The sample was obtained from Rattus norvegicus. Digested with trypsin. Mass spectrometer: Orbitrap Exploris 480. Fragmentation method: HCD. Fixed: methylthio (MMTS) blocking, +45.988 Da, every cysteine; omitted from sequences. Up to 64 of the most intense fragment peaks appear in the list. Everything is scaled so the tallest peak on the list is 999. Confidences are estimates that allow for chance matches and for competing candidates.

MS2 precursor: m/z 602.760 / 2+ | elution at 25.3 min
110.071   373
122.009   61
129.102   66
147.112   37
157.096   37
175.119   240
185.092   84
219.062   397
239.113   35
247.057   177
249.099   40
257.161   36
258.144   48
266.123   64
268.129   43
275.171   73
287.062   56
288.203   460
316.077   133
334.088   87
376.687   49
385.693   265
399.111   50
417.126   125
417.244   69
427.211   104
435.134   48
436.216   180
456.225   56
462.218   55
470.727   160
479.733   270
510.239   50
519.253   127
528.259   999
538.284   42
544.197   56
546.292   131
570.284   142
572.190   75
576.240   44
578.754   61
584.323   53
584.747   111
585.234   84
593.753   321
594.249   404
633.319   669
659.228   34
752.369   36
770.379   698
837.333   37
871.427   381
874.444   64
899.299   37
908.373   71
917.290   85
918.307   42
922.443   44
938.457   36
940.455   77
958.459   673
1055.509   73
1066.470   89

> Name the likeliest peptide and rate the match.
CPSTHSEELR (prob. 99%)

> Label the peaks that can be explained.
110.07 immonium H
122.01 a(1)
157.10 internal PS-CO
175.12 y(1)
185.09 internal PS
219.06 a(2)
239.11 internal TH
247.06 b(2)
288.20 y(2)
316.08 b(3)-H2O
334.09 b(3)
376.69 y(6)-H2O++
385.69 y(6)++
417.13 b(4)-H2O
417.24 y(3)
427.21 y(7)-H2O++
435.13 b(4)
436.22 y(7)++
470.73 y(8)-H2O++
479.73 y(8)++
519.25 y(9)-H2O++
528.26 y(9)++
544.20 a(5)
546.29 y(4)
572.19 b(5)
593.75 prec-H2O++
594.25 prec-NH3++
633.32 y(5)
659.23 b(6)
752.37 y(6)-H2O
770.38 y(6)
871.43 y(7)
899.30 b(8)-H2O
940.46 y(8)-H2O
958.46 y(8)
1055.51 y(9)

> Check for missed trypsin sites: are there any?
No.

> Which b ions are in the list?
b2, b3, b4, b5 and b6.

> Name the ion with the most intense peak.
For m/z 528.259, the assignment is y(9)++: the last 9 residues (PSTHSEELR), charge 2+.

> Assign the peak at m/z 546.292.
The ion observed at m/z 546.292 is y(4). It represents the last 4 residues (EELR), charge 1+.